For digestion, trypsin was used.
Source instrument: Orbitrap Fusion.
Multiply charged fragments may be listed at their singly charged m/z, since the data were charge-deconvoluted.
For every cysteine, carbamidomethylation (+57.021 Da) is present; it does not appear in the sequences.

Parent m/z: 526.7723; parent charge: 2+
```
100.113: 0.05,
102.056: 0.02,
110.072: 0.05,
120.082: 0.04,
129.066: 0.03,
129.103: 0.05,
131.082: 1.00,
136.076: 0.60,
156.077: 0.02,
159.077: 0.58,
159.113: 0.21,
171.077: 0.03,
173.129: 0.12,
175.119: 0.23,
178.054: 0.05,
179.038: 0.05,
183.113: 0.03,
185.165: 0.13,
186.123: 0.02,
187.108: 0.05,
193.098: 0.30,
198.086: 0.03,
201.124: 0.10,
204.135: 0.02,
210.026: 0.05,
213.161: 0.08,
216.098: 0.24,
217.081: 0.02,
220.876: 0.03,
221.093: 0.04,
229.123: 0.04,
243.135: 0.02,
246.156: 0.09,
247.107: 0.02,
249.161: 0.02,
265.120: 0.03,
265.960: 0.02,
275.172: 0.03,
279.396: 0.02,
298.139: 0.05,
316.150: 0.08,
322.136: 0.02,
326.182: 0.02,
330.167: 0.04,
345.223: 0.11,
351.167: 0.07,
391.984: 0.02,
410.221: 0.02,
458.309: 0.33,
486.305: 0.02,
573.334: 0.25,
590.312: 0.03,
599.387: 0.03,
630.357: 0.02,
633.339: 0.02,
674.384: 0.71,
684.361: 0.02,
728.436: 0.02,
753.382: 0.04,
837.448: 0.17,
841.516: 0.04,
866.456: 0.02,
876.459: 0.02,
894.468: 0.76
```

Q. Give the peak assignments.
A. 175.12 is y1, 246.16 is y2, 345.22 is y3, 458.31 is y4, 573.33 is y5, 674.38 is y6, 837.45 is y7, 894.47 is y8, 159.08 is b2, 216.10 is b3, 410.22 is y7-H2O²⁺, 876.46 is y8-H2O, 198.09 is b3-H2O, 131.08 is a2, 129.07 is internal AG, 185.17 is internal LV-CO, 193.10 is internal GY-CO, 213.16 is internal LV, 217.08 is internal TD, 221.09 is internal GY, 247.11 is internal YT-H2O, 265.12 is internal YT, 330.17 is internal TDL, 136.08 is imm. Y

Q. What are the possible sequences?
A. SAGYTDLVAR
Confidence: very high

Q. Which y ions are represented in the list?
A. y1, y2, y3, y4, y5, y6, y7 and y8.